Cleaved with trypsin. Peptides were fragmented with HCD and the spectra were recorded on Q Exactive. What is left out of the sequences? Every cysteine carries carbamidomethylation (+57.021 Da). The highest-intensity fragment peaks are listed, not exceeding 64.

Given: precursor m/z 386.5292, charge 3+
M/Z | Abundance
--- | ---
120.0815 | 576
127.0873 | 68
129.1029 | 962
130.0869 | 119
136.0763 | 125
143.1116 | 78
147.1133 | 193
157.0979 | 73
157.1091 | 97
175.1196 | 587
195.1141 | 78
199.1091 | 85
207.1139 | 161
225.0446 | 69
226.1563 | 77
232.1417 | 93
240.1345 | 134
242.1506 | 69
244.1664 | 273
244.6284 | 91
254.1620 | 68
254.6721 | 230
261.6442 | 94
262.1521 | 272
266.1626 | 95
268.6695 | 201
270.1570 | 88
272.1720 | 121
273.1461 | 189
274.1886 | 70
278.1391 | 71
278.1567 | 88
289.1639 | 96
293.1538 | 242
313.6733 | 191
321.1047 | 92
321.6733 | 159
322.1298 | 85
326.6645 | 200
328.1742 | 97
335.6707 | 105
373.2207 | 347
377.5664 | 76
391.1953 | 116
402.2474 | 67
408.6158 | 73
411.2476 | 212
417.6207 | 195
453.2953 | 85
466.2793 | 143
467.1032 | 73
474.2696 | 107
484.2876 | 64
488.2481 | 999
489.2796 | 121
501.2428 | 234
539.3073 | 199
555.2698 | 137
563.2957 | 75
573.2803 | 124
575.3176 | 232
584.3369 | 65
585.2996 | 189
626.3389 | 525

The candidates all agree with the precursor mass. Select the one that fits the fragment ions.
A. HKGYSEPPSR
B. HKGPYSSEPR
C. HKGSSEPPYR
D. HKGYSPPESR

Answer: D

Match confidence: 99%
Annotated peaks: 136.0763 is Y immonium, 157.1091 is y1-H2O, 175.1196 is y1, 244.6284 is y4²⁺, 262.1521 is y2, 266.1626 is b2, 278.1391 is b5-H2O²⁺, 293.1538 is y5²⁺, 326.6645 is b6-H2O²⁺, 335.6707 is b6²⁺, 391.1953 is y3, 488.2481 is y4, 555.2698 is b5-H2O, 573.2803 is b5, 585.2996 is y5